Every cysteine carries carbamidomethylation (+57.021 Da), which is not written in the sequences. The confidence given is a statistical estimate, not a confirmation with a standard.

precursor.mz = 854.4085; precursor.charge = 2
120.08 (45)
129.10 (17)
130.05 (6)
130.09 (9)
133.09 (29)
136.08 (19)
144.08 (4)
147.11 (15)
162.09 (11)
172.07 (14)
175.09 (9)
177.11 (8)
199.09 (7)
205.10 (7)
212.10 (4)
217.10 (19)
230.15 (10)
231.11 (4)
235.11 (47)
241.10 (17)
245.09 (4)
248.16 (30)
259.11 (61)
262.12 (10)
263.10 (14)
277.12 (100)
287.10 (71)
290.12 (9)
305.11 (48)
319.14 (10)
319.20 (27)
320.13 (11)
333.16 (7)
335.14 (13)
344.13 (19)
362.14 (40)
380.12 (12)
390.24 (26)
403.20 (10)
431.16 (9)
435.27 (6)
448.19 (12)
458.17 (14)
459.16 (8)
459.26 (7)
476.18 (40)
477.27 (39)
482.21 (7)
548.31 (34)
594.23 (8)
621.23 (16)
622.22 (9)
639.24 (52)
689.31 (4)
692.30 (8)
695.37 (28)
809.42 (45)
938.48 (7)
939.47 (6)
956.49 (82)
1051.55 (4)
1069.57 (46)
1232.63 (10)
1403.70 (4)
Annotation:
y1	147.11
y2	248.16
y3	319.20
y4	390.24
y5	477.27
y6	548.31
y7	695.37
y8	809.42
y9	956.49
y10	1069.57
y11	1232.63
y13	1403.70
b2	305.11
b3	362.14
b4	476.18
b5	639.24
y1-H2O	129.10
y1-NH3	130.09
y2-H2O	230.15
y5-H2O	459.26
y9-H2O	938.48
y9-NH3	939.47
b2-H2O	287.10
b3-H2O	344.13
b4-H2O	458.17
b5-H2O	621.23
b5-NH3	622.22
a1	130.05
a2	277.12
a4	448.19
int. GN	172.07
int. FG	205.10
int. FN	262.12
int. FGN	319.14
int. NFA	333.16
int. GNY	335.14
int. FGNY	482.21
imm. F	120.08
imm. Y	136.08
Potential peptides:
- [Acetyl]-DFGNYLFNFASAATK - 99%
Modified residues: acetylation on the N-terminus
Precursor mass error: +4.9 ppm
Share of listed intensity explained: 75%
Backbone bonds with an ion: 13 of 14
Observed mass: 1706.802 Da
Stretches of unproven order: D1-F2

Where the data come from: This sample is of Homo sapiens origin. Enzymatic digestion was performed using trypsin. Fragmentation by HCD.